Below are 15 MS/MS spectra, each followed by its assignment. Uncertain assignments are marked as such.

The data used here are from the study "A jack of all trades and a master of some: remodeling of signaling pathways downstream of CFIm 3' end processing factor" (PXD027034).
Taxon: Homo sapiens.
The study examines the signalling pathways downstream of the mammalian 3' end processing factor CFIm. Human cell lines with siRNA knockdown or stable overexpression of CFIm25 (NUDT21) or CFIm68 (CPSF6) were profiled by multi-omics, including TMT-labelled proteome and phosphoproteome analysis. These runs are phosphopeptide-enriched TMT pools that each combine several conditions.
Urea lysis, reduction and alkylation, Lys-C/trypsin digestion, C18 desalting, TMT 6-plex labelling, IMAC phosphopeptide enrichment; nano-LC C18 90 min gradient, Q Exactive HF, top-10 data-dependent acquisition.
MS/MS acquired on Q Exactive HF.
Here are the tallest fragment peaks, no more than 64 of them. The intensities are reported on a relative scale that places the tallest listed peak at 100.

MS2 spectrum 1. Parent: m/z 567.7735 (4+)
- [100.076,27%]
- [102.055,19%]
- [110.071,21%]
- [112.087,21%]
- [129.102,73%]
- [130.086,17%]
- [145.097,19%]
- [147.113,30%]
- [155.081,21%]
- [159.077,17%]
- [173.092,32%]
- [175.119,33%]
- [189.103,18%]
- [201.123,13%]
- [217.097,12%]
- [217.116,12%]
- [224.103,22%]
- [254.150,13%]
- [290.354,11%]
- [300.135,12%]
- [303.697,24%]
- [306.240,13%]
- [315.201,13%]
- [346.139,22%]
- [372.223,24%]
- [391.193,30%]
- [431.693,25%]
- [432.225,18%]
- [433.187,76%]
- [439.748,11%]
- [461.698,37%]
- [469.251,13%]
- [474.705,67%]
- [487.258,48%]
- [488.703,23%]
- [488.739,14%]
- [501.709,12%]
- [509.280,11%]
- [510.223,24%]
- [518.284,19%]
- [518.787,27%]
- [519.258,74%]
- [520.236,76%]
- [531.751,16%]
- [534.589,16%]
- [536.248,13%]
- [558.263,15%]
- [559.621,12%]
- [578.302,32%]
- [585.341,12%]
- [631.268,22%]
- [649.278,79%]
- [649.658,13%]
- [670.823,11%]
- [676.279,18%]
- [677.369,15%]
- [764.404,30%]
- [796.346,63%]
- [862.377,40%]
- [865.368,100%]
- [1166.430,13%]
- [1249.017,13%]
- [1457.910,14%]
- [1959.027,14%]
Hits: no reliable match

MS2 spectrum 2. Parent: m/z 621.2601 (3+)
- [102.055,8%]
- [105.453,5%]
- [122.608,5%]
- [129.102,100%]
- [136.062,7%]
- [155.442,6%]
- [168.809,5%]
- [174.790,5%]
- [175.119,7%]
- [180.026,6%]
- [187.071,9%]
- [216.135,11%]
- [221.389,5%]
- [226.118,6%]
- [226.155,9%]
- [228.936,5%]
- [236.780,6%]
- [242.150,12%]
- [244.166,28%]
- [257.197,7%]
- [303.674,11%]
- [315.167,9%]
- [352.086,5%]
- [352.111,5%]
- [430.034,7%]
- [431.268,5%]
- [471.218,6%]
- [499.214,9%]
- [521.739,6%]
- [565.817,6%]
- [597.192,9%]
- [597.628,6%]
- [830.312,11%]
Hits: no confident match

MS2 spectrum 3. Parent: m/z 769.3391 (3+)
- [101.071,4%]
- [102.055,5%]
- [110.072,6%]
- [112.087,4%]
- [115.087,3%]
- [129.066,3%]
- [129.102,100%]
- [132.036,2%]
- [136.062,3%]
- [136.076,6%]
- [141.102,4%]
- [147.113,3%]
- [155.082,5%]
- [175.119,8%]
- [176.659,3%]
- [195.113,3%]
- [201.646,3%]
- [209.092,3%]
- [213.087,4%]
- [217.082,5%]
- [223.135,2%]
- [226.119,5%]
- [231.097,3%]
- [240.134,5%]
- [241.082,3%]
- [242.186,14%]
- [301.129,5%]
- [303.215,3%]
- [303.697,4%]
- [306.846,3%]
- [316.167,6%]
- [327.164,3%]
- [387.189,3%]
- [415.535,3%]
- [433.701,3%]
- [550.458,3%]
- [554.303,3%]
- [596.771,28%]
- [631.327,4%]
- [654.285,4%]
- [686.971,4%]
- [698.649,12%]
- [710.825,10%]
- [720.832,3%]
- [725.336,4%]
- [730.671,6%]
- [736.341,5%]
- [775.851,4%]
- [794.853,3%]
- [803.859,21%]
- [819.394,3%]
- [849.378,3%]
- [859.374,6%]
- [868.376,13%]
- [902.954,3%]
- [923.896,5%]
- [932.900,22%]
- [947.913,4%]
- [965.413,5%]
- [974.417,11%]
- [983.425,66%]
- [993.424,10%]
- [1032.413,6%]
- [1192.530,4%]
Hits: unidentified

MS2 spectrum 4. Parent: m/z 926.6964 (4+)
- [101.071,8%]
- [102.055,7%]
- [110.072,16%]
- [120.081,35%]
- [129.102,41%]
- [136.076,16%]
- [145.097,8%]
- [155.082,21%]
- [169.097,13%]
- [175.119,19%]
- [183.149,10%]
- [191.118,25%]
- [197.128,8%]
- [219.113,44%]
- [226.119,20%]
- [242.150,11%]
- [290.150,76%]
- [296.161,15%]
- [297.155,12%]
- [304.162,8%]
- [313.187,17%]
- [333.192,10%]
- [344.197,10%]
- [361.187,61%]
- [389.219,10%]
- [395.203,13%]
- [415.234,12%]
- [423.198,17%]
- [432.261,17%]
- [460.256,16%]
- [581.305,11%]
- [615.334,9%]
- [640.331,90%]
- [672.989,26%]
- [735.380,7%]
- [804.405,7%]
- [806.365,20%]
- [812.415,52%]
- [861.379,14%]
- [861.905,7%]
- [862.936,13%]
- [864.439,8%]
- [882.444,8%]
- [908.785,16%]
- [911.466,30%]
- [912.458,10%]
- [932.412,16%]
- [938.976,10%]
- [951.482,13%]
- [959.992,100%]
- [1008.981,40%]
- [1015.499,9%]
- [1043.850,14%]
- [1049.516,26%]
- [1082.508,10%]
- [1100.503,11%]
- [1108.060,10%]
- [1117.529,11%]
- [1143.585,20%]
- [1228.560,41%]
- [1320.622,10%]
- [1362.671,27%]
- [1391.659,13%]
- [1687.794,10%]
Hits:
* AFAAVPTSHPPEDAPAQPPTPGPAAS[+79.9663]PEQLSFRER (prob. 90%)
Molecular formula: C161H244N45O54P; Precursor mass error: +2.6 ppm; Share of listed intensity explained: 65%; Protein match: Protein scribble homolog (SCRIB, Q14160)
Annotation: y1 (175.119); y2 (304.162); y9²⁺ (581.305); y18²⁺ (1008.981); y18³⁺ (672.989); b2 (219.113); b3 (290.150); b4 (361.187); b5 (460.256); b9 (882.444); b13 (1320.622); b14 (1391.659); b17 (1687.794); y9-H2O (1143.585); y13-H3PO4²⁺ (735.380); y15-H3PO4²⁺ (812.415); y16-H3PO4²⁺ (862.936); y17-H3PO4²⁺ (911.466); y18-H3PO4²⁺ (959.992); y21-H3PO4²⁺ (1108.060); y26-H3PO4²⁺ (1362.671); b9-H2O (864.439); a2 (191.118); a4 (333.192); a5 (432.261); int. PG (155.082); int. AP (169.097); int. VP (197.128); int. QP (226.119); int. QL (242.150); int. PPT (296.161); int. PAQ (297.155); int. FAAV (389.219); int. PTSH (423.198); imm Q (101.071); imm E (102.055); imm H (110.072); imm F (120.081)

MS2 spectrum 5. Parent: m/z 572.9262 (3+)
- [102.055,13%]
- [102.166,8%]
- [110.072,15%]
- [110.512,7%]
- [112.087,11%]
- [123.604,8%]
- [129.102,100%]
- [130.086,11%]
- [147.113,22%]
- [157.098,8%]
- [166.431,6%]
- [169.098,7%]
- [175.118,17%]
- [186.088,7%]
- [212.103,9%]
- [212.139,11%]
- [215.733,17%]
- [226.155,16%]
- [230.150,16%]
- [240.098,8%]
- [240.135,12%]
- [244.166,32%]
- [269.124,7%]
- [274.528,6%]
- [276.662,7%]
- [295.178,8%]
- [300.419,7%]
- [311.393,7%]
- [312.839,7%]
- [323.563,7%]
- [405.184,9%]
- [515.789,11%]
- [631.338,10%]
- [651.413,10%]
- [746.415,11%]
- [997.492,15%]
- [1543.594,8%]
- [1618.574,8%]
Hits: unknown

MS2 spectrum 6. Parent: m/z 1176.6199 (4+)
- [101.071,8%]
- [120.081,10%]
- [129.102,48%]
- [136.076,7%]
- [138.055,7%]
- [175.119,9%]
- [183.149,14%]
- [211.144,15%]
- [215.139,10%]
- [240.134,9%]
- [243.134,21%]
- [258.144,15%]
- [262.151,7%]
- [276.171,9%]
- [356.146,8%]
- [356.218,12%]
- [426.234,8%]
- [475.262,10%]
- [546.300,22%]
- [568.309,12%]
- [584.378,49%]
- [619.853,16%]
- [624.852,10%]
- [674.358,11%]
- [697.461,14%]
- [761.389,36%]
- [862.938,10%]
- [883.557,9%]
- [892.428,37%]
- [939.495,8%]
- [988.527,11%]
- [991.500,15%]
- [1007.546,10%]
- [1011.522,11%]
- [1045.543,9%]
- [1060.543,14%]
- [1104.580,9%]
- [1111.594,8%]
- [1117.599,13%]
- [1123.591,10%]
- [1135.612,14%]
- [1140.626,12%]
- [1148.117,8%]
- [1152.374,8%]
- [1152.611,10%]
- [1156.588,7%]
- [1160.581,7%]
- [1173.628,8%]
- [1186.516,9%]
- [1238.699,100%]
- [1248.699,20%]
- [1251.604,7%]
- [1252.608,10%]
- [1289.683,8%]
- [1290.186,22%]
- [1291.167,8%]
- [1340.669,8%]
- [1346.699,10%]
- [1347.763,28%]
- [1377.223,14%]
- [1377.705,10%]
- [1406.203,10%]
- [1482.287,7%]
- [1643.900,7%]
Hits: no peptide assigned

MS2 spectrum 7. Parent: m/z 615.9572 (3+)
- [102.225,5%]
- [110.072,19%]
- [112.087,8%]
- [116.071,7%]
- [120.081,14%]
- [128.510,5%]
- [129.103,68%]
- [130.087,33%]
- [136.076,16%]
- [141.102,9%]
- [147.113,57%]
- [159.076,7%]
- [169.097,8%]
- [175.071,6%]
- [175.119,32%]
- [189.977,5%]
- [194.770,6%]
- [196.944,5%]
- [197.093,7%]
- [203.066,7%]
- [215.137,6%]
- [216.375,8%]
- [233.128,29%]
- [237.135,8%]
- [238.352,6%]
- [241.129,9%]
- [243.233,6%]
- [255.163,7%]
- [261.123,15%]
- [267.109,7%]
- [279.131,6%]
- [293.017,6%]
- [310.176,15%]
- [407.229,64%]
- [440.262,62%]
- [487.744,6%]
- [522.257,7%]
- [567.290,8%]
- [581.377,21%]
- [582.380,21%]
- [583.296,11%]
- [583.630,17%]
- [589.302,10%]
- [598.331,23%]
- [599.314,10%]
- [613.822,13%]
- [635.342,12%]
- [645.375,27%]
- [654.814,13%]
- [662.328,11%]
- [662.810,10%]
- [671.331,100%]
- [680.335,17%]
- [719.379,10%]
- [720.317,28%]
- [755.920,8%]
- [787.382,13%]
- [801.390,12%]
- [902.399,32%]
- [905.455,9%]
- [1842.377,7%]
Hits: none found

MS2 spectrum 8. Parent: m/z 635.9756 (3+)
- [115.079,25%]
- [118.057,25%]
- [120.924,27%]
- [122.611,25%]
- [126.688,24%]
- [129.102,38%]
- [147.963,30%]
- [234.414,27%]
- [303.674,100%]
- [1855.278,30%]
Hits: not identified

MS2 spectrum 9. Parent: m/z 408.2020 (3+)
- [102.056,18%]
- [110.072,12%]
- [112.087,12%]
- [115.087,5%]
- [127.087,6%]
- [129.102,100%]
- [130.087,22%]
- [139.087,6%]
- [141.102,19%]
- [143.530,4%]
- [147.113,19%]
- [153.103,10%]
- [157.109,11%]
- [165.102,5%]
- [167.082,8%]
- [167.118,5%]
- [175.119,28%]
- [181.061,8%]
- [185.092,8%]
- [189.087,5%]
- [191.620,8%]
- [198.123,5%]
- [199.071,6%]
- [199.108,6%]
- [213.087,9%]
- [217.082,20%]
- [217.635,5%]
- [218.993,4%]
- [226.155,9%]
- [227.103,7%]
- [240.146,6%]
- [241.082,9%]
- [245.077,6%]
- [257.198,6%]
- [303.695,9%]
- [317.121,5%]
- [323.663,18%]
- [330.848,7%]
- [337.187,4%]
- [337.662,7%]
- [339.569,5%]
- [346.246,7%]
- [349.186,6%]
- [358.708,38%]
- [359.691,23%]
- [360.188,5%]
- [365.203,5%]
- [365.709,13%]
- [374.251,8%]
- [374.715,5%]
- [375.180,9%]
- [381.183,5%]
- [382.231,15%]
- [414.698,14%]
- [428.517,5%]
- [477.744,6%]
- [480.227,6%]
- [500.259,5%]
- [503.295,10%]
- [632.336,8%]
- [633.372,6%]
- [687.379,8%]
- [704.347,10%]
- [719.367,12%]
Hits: no confident match

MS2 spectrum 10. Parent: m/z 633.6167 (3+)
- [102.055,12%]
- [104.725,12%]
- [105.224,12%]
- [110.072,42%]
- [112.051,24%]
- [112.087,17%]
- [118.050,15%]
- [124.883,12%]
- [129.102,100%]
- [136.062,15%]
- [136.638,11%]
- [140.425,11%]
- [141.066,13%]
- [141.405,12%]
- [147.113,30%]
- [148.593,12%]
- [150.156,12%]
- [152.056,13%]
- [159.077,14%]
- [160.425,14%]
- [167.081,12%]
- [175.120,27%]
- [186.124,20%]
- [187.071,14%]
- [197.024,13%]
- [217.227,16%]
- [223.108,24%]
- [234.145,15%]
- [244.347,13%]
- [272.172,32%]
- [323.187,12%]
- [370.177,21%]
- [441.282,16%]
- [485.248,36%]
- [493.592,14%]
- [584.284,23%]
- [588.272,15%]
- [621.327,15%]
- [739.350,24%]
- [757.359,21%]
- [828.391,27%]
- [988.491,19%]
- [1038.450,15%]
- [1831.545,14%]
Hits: unidentified

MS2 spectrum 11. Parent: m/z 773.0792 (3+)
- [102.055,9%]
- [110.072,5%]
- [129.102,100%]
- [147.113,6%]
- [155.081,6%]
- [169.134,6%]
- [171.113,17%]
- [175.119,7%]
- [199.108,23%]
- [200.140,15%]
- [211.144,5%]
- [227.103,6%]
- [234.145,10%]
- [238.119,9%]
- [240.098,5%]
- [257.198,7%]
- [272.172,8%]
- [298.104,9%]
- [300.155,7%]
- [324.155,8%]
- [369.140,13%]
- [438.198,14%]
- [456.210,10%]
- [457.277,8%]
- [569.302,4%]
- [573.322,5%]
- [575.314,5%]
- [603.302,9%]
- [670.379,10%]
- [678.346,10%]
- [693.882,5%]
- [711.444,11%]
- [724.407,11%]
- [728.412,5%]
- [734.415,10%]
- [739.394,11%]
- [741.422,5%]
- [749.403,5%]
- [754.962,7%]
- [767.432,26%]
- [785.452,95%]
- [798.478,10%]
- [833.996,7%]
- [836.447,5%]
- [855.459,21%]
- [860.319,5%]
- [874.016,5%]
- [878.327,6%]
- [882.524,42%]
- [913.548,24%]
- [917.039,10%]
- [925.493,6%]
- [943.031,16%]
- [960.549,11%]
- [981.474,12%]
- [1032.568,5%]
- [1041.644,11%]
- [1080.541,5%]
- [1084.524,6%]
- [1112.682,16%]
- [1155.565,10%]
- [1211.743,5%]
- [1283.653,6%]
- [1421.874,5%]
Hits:
* TPTSS[+79.9663]PASSPLVAKKPLTTTPR (prob. 95%)
Molecular formula: C98H170N27O35P; Precursor mass error: +2.9 ppm; Share of listed intensity explained: 49%; Protein match: Ribosomal RNA processing protein 1 homolog B (RRP1B, Q14684)
Annotation: y1 (175.119); y2 (272.172); y5 (575.314); y7 (785.452); y8 (913.548); y8²⁺ (457.277); y9 (1041.644); y10 (1112.682); y11 (1211.743); y13 (1421.874); y13²⁺ (711.444); y14²⁺ (754.962); y15²⁺ (798.478); y16²⁺ (833.996); y17²⁺ (882.524); y21³⁺ (739.394); b2 (199.108); b3 (300.155); y17-NH3²⁺ (874.016); y18-H3PO4²⁺ (917.039); y19-H3PO4²⁺ (960.549); b5-H3PO4 (456.210); b9-H2O (878.327); a2 (171.113); int. AK (200.140); int. PL (211.144); int. KK (257.198)

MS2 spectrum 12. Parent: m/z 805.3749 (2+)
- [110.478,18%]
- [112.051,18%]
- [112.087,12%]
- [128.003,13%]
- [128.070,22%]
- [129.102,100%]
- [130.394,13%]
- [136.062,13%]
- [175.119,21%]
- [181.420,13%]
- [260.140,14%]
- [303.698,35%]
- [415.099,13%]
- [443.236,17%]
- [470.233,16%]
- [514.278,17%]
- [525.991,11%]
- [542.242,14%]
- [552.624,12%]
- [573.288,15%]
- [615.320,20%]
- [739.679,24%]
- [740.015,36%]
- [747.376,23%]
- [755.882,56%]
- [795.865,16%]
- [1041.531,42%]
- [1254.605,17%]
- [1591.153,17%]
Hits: no peptide assigned

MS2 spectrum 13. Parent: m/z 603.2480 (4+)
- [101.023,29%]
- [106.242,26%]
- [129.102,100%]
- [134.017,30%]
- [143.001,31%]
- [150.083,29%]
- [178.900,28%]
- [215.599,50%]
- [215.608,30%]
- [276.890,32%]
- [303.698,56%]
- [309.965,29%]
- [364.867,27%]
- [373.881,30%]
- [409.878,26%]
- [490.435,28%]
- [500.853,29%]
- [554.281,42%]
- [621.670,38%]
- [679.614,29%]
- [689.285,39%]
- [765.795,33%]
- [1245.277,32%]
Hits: unassigned

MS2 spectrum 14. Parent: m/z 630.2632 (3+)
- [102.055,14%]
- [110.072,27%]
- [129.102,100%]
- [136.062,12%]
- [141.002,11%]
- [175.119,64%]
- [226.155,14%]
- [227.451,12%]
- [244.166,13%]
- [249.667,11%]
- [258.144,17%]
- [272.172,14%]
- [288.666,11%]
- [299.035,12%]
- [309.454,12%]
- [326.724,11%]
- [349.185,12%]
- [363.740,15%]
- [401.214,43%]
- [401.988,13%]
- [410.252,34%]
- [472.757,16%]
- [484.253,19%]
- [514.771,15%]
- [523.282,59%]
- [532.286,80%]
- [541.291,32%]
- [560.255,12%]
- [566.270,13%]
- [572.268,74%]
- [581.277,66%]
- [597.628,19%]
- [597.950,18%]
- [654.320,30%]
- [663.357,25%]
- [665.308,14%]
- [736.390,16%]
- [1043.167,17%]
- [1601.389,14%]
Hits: unidentified

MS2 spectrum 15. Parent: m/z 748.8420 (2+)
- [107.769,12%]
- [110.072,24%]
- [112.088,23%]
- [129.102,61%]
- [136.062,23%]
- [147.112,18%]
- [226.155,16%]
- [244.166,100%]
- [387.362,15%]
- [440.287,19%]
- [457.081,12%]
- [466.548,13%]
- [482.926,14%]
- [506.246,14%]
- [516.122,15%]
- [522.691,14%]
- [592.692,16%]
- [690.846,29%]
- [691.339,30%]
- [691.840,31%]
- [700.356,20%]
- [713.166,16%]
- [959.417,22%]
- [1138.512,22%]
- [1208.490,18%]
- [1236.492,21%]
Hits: no confident match